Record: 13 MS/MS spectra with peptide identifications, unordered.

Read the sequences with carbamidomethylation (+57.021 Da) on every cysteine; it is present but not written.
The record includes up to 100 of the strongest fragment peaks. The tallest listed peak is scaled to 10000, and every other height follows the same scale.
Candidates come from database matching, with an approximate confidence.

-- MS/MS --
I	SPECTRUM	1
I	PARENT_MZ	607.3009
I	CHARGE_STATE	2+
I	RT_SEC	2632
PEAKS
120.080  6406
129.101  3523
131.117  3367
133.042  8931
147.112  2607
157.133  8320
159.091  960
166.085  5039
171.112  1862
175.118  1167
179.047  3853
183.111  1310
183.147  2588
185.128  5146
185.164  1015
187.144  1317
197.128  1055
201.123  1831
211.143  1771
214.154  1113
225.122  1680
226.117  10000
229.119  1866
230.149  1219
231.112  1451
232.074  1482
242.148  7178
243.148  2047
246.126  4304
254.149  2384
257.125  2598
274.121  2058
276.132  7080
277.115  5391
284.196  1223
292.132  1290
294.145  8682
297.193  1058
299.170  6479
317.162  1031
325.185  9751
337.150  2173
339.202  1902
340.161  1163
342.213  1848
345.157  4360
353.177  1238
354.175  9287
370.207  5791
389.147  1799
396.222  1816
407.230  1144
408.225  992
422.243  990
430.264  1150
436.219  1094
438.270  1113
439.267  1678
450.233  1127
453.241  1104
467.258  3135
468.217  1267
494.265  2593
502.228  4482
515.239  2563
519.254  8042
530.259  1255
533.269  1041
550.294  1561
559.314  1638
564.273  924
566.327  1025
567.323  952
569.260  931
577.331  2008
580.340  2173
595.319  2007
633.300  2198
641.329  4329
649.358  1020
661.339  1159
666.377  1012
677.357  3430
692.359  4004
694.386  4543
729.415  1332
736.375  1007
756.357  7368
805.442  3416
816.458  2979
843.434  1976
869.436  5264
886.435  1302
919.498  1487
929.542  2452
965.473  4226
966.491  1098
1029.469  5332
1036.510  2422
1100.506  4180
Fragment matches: y1 (147.112) | y2 (294.145) | y3 (407.230) | y4 (494.265) | y5 (641.329) | y6 (756.357) | y7 (869.436) | y8 (1029.469) | y8^2 (515.239) | y9 (1100.506) | b2 (185.128) | b3 (345.157) | y1-18 (129.101) | y2-64 (230.149) | y4-64 (430.264) | y5-64 (577.331) | y6-64 (692.359) | y7-64 (805.442) | y8-64 (965.473) | y9-64 (1036.510) | a2 (157.133) | a3 (317.162) | int(CLD) (389.147) | immonium F (120.080) | immonium C(cam) (133.042)
Possible sequences:
1. IACLDFSLM[+15.9949]K (confidence 99%)
Matched intensity: 35%
Bonds covered: 9 of 9
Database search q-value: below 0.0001
Taxon: Caenorhabditis elegans

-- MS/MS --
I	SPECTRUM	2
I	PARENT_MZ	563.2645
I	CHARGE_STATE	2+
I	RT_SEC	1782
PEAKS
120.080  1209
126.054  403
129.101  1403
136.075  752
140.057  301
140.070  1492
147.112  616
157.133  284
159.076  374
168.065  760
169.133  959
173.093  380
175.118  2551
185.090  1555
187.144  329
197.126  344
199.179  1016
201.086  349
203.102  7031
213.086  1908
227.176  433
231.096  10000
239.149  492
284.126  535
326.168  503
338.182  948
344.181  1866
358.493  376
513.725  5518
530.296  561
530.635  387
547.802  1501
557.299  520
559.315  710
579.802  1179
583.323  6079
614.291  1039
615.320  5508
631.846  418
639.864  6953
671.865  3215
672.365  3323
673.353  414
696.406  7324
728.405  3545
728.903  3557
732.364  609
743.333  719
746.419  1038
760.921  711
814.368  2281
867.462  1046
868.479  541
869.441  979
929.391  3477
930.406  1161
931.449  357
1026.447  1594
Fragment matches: y1 (175.118) | y2 (338.182) | y4 (614.291) | y5 (743.333) | y6 (814.368) | y7 (929.391) | y8 (1026.447) | y8^2 (513.725) | b2 (197.126) | a2 (169.133) | immonium F (120.080) | immonium Y (136.075)
Possible sequences:
1. VPDAEFEYR (confidence 99%)
Matched intensity: 20%
Bonds covered: 7 of 8
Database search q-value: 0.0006
Taxon: Caenorhabditis elegans

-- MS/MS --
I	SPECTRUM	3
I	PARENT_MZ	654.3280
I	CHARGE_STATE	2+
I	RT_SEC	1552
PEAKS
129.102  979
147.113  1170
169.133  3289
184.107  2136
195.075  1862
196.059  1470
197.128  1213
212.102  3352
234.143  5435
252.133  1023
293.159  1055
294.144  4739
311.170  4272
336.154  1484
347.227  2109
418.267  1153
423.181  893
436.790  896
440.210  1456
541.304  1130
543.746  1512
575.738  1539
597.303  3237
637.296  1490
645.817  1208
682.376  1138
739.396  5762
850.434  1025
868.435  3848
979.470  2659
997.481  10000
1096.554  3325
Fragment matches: y1 (147.113) | y2 (234.143) | y3 (347.227) | y4 (418.267) | y6 (682.376) | y7 (739.396) | y8 (868.435) | y9 (997.481) | y10 (1096.554) | y11^2 (597.303) | b2 (212.102) | b3 (311.170) | b4 (440.210) | y1-18 (129.102) | y8-18 (850.434) | y9-18 (979.470) | b2-17 (195.075) | b3-18 (293.159) | b3-17 (294.144) | b4-17 (423.181) | a2 (184.107) | p-17^2 (645.817) | int(PV-28) (169.133) | int(PV) (197.128) | int(TYA) (336.154)
Possible sequences:
1. NPVEEGTYAISK (confidence 99%)
Matched intensity: 88%
Bonds covered: 10 of 11
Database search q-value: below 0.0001
Taxon: Caenorhabditis elegans

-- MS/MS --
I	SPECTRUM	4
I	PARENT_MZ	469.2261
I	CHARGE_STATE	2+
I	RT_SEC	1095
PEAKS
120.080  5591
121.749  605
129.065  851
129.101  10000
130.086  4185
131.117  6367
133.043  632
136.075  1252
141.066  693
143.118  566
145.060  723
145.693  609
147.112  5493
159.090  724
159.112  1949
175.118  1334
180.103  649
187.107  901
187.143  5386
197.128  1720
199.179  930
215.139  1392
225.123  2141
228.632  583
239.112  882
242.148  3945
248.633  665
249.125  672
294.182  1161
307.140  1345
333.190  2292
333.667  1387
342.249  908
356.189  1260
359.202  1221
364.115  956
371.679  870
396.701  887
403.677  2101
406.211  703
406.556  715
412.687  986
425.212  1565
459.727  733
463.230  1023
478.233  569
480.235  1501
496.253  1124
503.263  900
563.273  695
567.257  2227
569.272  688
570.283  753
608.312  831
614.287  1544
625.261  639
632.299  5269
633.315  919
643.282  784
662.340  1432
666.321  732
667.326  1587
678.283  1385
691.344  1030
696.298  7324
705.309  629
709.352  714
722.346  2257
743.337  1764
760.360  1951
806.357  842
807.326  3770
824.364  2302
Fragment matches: y1 (147.112) | y2 (333.190) | y4 (567.257) | y5 (696.298) | y6 (824.364) | y6^2 (412.687) | b2 (242.148) | y1-18 (129.101) | y1-17 (130.086) | y5-64 (632.299) | y5-18 (678.283) | y6-64 (760.360) | y6-18 (806.357) | y6-17 (807.326) | y6-18^2 (403.677) | b2-17 (225.123) | int(ESM[+15.9949]) (364.115) | immonium W (159.090)
Possible sequences:
1. LQESM[+15.9949]WK (confidence 99%)
Matched intensity: 45%
Bonds covered: 5 of 6
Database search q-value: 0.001
Taxon: Caenorhabditis elegans

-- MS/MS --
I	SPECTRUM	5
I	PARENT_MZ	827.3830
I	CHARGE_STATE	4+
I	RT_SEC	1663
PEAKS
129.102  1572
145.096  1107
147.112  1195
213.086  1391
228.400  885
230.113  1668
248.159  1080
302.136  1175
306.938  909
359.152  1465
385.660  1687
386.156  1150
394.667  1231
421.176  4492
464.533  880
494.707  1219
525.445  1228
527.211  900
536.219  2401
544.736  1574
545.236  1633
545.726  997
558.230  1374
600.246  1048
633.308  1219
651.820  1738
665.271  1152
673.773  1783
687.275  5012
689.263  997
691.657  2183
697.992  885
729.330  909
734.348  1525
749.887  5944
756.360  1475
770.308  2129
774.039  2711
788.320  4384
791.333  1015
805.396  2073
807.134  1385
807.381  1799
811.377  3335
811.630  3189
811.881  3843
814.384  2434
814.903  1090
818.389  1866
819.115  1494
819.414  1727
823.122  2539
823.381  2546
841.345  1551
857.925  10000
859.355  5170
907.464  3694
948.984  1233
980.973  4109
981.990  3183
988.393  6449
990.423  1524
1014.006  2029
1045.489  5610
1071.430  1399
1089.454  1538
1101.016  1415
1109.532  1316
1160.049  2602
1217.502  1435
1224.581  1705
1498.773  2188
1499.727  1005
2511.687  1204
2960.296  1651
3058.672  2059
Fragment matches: y1 (147.112) | y2 (248.159) | y11^2 (651.820) | y13 (1498.773) | y13^2 (749.887) | y15^2 (857.925) | y16^2 (907.464) | y17^2 (980.973) | y18^2 (1045.489) | y19^2 (1109.532) | y20^2 (1160.049) | y21^2 (1224.581) | b5 (558.230) | b6 (687.275) | b7 (788.320) | b7^2 (394.667) | b8 (859.355) | b9 (988.393) | b9^2 (494.707) | b10 (1089.454) | b10^2 (545.236) | b11 (1217.502) | b12^2 (673.773) | y1-18 (129.102) | y14-18^2 (805.396) | y17-64^2 (948.984) | y19-17^2 (1101.016) | b7-18 (770.308) | b7-18^2 (385.660) | b8-18 (841.345) | b8-18^2 (421.176) | b10-18 (1071.430) | b10-18^2 (536.219) | b11-18^2 (600.246) | b12-17^2 (665.271) | p-64^4 (811.377) | p-17^4 (823.122) | int(TQ) (230.113) | int(ETA) (302.136) | int(ETQ) (359.152) | p-64^4 isotope (811.630) | p-64^4 2nd isotope (811.881)
Possible sequences:
1. HGTDFETAETQEM[+15.9949]VSEPVKEHETTSELTK (confidence 99%)
Matched intensity: 69%
Bonds covered: 14 of 28
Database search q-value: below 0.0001
Taxon: Caenorhabditis elegans

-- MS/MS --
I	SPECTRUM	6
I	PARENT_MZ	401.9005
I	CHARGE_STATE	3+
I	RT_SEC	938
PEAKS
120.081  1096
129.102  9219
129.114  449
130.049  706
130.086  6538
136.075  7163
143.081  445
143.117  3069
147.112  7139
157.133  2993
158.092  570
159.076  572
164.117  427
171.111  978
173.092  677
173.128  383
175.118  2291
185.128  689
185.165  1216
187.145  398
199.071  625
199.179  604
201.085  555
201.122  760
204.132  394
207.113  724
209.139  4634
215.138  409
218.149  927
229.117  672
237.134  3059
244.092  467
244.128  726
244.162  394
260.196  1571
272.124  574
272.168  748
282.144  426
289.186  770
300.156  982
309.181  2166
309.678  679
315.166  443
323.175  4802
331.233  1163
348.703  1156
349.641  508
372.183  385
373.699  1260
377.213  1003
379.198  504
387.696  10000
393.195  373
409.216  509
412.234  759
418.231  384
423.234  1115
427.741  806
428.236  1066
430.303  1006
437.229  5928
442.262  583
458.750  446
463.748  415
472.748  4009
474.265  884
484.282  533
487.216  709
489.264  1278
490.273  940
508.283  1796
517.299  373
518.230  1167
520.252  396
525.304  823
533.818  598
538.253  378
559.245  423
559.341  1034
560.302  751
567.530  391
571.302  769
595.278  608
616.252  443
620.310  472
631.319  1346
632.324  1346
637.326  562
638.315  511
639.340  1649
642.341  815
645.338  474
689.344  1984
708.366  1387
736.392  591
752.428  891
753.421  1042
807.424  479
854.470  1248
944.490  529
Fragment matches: y1 (147.112) | y2 (260.196) | y3 (331.233) | y4 (430.303) | y5 (559.341) | y6^2 (348.703) | y7 (753.421) | y7^2 (377.213) | y8 (854.470) | y8^2 (427.741) | y9^2 (484.282) | y10^2 (533.818) | b2 (237.134) | b5 (508.283) | b6 (645.338) | b6^2 (323.175) | b7^2 (387.696) | b8^2 (437.229) | b9 (944.490) | b9^2 (472.748) | y1-18 (129.102) | y1-17 (130.086) | y7-17 (736.392) | y10-17^2 (525.304) | b5-18 (490.273) | b9-18^2 (463.748) | a2 (209.139) | int(VA-28) (143.117) | int(AI-28) (157.133) | int(TG) (159.076) | int(VA) (171.111) | int(AI) (185.128) | int(IT-28) (187.145) | int(EV-28) (201.122) | int(IT) (215.138) | int(EV) (229.117) | int(EVA-18) (282.144) | int(EVA) (300.156) | int(ITGH) (409.216)
Possible sequences:
1. HVITGHEVAIK (confidence 99%)
Matched intensity: 61%
Bonds covered: 10 of 10
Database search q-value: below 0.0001
Taxon: Caenorhabditis elegans

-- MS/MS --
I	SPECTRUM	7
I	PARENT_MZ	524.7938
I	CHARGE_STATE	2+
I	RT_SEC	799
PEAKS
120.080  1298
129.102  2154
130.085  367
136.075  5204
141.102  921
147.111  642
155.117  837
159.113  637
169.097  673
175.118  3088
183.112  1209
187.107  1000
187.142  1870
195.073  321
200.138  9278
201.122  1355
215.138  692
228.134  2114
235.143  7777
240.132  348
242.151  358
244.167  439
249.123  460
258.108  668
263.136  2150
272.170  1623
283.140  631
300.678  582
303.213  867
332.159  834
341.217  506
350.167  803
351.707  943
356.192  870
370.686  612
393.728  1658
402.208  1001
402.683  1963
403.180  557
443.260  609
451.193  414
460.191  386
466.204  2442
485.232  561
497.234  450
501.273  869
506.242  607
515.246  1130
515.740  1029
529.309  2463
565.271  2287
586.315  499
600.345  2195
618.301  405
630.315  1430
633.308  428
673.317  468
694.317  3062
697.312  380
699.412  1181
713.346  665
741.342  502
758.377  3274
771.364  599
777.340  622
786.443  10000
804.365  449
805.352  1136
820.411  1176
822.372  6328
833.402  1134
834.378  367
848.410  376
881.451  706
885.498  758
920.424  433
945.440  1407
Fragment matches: y1 (175.118) | y2 (303.213) | y4 (529.309) | y5 (600.345) | y5^2 (300.678) | y6 (699.412) | y7 (786.443) | y7^2 (393.728) | y8 (885.498) | y8^2 (443.260) | b2 (263.136) | b3 (350.167) | b3-18 (332.159) | a2 (235.143) | immonium Y (136.075)
Possible sequences:
1. YVSVAPEKR (confidence 99%)
Matched intensity: 36%
Bonds covered: 7 of 8
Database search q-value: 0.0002
Taxon: Caenorhabditis elegans

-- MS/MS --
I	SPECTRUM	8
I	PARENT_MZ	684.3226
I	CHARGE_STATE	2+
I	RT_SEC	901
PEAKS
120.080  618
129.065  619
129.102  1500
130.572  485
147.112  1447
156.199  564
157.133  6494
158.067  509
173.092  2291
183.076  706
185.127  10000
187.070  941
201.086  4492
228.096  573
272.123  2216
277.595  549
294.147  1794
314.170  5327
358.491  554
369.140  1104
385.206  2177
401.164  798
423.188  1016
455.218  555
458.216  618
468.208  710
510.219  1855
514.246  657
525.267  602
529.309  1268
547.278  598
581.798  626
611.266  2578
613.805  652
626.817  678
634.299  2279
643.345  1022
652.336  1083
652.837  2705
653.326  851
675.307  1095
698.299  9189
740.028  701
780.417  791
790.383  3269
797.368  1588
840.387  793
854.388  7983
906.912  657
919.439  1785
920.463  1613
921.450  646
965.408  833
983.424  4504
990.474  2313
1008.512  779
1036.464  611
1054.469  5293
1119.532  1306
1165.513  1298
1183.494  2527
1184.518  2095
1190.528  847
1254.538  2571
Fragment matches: y1 (147.112) | y2 (294.147) | y3 (423.188) | y4 (510.219) | y5 (611.266) | y6 (698.299) | y7 (797.368) | y8 (854.388) | y9 (983.424) | y10 (1054.469) | y11 (1183.494) | y12 (1254.538) | b2 (185.127) | b3 (314.170) | b4 (385.206) | b5 (514.246) | y1-18 (129.102) | y6-64 (634.299) | y8-64 (790.383) | y9-18 (965.408) | y10-64 (990.474) | y10-18 (1036.464) | a2 (157.133) | p-18^2 (675.307) | int(AE-28) (173.092) | int(AE-18) (183.076) | int(EG) (187.070) | int(AE) (201.086) | int(AEA) (272.123) | int(AEAE) (401.164)
Possible sequences:
1. IAEAEGVSTSEM[+15.9949]K (confidence 99%)
Matched intensity: 75%
Bonds covered: 12 of 12
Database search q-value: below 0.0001
Taxon: Caenorhabditis elegans

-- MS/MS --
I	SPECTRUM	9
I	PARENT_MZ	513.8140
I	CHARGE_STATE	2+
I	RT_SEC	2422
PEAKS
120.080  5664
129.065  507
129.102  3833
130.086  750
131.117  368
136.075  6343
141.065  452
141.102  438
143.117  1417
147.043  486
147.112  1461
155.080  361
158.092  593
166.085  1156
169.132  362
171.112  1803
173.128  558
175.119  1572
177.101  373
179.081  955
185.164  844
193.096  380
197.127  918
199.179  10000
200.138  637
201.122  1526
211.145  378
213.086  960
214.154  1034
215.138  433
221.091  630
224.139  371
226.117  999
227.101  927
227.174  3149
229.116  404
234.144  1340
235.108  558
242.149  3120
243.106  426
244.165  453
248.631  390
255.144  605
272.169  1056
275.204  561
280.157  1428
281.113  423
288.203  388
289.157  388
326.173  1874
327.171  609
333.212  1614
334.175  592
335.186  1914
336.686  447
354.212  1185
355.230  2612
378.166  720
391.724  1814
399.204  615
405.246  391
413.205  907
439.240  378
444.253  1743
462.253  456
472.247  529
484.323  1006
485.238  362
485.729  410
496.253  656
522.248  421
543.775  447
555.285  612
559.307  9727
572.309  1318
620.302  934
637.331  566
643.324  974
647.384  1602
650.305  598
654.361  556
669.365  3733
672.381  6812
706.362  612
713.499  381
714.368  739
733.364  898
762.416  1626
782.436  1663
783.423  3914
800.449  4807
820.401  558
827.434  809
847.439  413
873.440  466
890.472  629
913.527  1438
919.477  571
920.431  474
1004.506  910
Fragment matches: y1 (147.112) | y2 (234.144) | y3 (333.212) | y4 (462.253) | y5 (559.307) | y5^2 (280.157) | y7 (800.449) | y8 (913.527) | b2 (227.174) | b3 (355.230) | y1-18 (129.102) | y1-17 (130.086) | y7-18 (782.436) | y7-17 (783.423) | y7-18^2 (391.724) | a2 (199.179) | int(EV-28) (201.122) | int(LP) (211.145) | int(LQ-28) (214.154) | int(PE) (227.101) | int(EV) (229.116) | int(LQ) (242.149) | int(PEV) (326.173) | int(PEVS) (413.205)
Possible sequences:
1. LLQLPEVSK (confidence 99%)
Matched intensity: 45%
Bonds covered: 8 of 8
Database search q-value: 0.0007
Taxon: Caenorhabditis elegans

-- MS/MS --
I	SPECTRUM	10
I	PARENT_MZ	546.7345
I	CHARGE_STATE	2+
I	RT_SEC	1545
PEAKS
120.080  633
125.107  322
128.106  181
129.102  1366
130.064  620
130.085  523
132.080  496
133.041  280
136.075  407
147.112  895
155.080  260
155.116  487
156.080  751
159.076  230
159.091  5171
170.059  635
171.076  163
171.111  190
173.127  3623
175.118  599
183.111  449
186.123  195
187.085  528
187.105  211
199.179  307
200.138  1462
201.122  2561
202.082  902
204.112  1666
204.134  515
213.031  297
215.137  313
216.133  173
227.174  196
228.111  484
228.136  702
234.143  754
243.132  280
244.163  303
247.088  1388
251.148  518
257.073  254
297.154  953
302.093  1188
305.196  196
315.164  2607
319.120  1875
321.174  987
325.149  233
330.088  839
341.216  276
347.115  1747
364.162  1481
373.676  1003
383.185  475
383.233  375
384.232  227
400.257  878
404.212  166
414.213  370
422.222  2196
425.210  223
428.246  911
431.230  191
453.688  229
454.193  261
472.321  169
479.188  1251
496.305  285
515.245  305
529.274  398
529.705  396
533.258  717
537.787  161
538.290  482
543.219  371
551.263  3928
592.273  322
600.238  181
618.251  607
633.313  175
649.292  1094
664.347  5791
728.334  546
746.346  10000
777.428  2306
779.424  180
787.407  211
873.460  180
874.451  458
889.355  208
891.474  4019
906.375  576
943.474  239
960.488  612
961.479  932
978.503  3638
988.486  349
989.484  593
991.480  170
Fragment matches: y1 (147.112) | y2 (204.134) | y3 (364.162) | y4 (479.188) | y5 (592.273) | y6 (649.292) | y6^2 (325.149) | y7 (746.346) | y7^2 (373.676) | y8 (906.375) | y8^2 (453.688) | b2 (347.115) | y1-18 (129.102) | y1-17 (130.085) | y2-18 (186.123) | y2-17 (187.105) | y7-18 (728.334) | y8-17 (889.355) | a2 (319.120) | int(PGIDC) (543.219) | int(PGIDCG) (600.238) | immonium C(cam) (133.041) | immonium W (159.091) | y8^2 isotope (454.193)
Possible sequences:
1. WCPGIDCGK (confidence 99%)
Matched intensity: 32%
Bonds covered: 8 of 8
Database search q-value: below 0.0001

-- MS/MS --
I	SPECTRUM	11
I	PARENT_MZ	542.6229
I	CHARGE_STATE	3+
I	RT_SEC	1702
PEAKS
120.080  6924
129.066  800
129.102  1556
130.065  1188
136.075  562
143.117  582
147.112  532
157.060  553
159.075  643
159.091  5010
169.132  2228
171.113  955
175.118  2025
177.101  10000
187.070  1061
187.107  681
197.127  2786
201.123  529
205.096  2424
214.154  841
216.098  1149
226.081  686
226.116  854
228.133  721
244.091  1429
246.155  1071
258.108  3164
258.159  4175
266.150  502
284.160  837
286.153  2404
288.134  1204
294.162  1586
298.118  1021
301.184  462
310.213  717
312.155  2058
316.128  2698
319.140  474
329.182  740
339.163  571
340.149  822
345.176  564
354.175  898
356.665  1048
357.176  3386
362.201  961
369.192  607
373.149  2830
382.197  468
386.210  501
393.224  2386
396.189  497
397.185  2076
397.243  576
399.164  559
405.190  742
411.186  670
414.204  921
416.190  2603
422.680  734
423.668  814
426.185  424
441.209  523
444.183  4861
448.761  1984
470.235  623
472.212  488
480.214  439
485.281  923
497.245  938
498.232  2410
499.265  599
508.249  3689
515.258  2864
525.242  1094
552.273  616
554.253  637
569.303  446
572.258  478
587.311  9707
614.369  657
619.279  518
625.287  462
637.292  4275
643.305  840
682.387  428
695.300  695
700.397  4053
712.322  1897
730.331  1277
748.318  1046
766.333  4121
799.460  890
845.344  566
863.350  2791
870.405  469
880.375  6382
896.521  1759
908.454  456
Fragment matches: y1 (147.112) | y3 (362.201) | y5 (587.311) | y5^2 (294.162) | y6 (700.397) | y7 (799.460) | y8 (896.521) | y8^2 (448.761) | b3 (357.176) | b6 (572.258) | b7 (643.305) | b8 (730.331) | y1-18 (129.102) | y3-17 (345.176) | y5-18 (569.303) | y6-18 (682.387) | b3-18 (339.163) | b3-17 (340.149) | b4-17 (411.186) | b6-18 (554.253) | b7-18 (625.287) | b8-18 (712.322) | b10-18 (908.454) | a2 (214.154) | a3 (329.182) | int(ASG) (216.098) | int(SPV-18) (266.150) | int(SPV) (284.160) | int(PVL) (310.213) | int(PQQ) (354.175) | int(SPVL) (397.243) | int(PQQS) (441.209)
Possible sequences:
1. QIDASGASPVLPQQSK (confidence 98%)
Matched intensity: 26%
Bonds covered: 9 of 15
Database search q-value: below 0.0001
Taxon: Caenorhabditis elegans

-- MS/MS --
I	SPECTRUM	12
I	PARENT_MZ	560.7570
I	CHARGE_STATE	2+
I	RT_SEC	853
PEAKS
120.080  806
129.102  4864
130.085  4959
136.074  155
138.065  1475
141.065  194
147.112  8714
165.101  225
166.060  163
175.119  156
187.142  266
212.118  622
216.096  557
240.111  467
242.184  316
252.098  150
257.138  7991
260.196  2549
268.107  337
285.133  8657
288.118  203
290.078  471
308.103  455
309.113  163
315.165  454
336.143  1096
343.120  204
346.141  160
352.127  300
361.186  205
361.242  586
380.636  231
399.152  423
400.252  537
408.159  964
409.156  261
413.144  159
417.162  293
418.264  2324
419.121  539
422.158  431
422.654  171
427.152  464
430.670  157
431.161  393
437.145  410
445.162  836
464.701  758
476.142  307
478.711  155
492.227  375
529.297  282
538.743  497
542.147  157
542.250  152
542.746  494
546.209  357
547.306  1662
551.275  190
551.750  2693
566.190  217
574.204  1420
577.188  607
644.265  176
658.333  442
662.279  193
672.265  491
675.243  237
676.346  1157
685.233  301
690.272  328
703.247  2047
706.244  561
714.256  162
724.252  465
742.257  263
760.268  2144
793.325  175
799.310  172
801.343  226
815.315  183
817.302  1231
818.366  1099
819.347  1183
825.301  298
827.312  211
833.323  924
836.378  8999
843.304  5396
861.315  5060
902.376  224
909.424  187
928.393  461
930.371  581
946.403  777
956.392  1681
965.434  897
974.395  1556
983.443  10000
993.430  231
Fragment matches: y1 (147.112) | y2 (260.196) | y3 (361.242) | y4 (418.264) | y5 (547.306) | y6 (676.346) | y7 (836.378) | y8 (983.443) | y8^2 (492.227) | b2 (285.133) | b3 (445.162) | b4 (574.204) | b5 (703.247) | b5^2 (352.127) | b6 (760.268) | b6^2 (380.636) | b7 (861.315) | b7^2 (431.161) | b8 (974.395) | y1-18 (129.102) | y1-17 (130.085) | y2-18 (242.184) | y4-18 (400.252) | y5-18 (529.297) | y6-18 (658.333) | y7-18 (818.366) | y7-17 (819.347) | y8-18 (965.434) | b3-18 (427.152) | b5-18 (685.233) | b5-18^2 (343.120) | b6-18 (742.257) | b7-18 (843.304) | b7-18^2 (422.158) | b8-18 (956.392) | a2 (257.138) | a4 (546.209) | a7 (833.323) | a8 (946.403) | p-18^2 (551.750) | int(EGT) (288.118) | int(CE) (290.078) | int(FC) (308.103) | int(EEGT) (417.162) | int(CEE) (419.121) | int(FCE) (437.145) | int(CEEG) (476.142) | int(FCEE) (566.190) | immonium F (120.080)
Possible sequences:
1. HFCEEGTIK (confidence 99%)
Matched intensity: 84%
Bonds covered: 8 of 8
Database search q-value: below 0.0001

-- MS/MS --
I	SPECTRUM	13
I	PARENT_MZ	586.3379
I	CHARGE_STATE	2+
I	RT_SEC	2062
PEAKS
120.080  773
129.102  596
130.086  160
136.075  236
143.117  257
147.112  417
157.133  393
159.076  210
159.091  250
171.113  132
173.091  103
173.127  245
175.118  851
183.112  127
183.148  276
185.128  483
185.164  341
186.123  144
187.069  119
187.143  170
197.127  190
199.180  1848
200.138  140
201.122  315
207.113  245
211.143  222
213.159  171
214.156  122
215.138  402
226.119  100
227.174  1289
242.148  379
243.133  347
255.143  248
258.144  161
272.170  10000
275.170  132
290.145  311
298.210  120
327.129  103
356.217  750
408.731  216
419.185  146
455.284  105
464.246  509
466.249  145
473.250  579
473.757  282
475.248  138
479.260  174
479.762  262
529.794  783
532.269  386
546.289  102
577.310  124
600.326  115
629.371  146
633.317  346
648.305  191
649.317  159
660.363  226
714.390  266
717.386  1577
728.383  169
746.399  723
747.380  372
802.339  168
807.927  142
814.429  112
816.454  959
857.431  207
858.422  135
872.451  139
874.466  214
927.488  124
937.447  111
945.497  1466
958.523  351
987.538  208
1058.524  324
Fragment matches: y1 (147.112) | y2 (275.170) | y4 (475.248) | y5 (546.289) | y6 (633.317) | y7 (746.399) | y8 (874.466) | y9 (987.538) | b2 (185.128) | b3 (298.210) | y1-18 (129.102) | y1-17 (130.086) | y2-17 (258.144) | y7-18 (728.383) | y8-17 (857.431) | a2 (157.133)
Possible sequences:
1. ALLQISAAEQK (confidence 90%)
Matched intensity: 12%
Bonds covered: 8 of 10
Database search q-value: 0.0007
Taxon: Caenorhabditis elegans

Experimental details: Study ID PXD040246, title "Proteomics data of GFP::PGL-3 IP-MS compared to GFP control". The sample was taken from Caenorhabditis elegans. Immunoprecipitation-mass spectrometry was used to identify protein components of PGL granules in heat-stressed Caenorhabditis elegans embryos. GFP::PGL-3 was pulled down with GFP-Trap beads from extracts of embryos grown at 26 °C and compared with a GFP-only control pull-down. Conditions of this sample: material: embryos; treatment: heat stress (26 °C); extract: GFP-Trap immunoprecipitation. The proteins underwent trypsin digestion. Tandem mass spectra were obtained on Orbitrap Exploris 480 by means of HCD fragmentation.